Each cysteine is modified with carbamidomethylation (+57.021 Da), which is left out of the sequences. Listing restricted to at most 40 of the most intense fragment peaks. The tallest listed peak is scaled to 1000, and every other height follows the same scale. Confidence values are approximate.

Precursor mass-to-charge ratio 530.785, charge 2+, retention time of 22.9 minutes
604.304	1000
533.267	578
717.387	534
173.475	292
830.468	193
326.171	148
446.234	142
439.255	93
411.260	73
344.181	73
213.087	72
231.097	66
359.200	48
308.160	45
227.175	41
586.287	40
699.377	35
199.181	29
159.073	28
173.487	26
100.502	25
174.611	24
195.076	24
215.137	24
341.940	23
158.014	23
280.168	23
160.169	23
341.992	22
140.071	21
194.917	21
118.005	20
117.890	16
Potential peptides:
- ETLLASSPSR (firm)
Formula: C44H77N13O17
Protein: Translation initiation factor eIF4G (tif471, B6JZC5)
Location: 672-681
Protein's organism: Schizosaccharomyces japonicus
Observed mass: 1059.555 Da
Order not shown by the fragments: E1-T2, P8-R10
Assigned peaks:
m/z 359.20: y3
m/z 446.23: y4
m/z 533.27: y5
m/z 604.30: y6
m/z 717.39: y7
m/z 830.47: y8
m/z 231.10: b2
m/z 344.18: b3
m/z 586.29: y6-H2O
m/z 699.38: y7-H2O
m/z 213.09: b2-H2O
m/z 326.17: b3-H2O
m/z 439.26: b4-H2O
m/z 199.18: int. LL-CO
m/z 215.14: int. TL
m/z 227.18: int. LL

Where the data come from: Sample: Schizosaccharomyces japonicus. Cells lysed in RIPA buffer; biotinylated proteins captured on streptavidin beads, trypsin-digested, desalted on SOLAµ plates; label-free nanoLC-MS/MS (Easy-nLC 1200, 60-min C18 gradient) on Orbitrap Fusion; MaxQuant search. Recorded for this sample: material: vegetative cells; genotype: Pab2-TurboID fusion; treatment: bait: Pab2-TurboID proximity labeling; extract: streptavidin enrichment of biotinylated proteins. Protease for the digest: trypsin. Peptides were fragmented with HCD and the spectra were recorded on Orbitrap Fusion.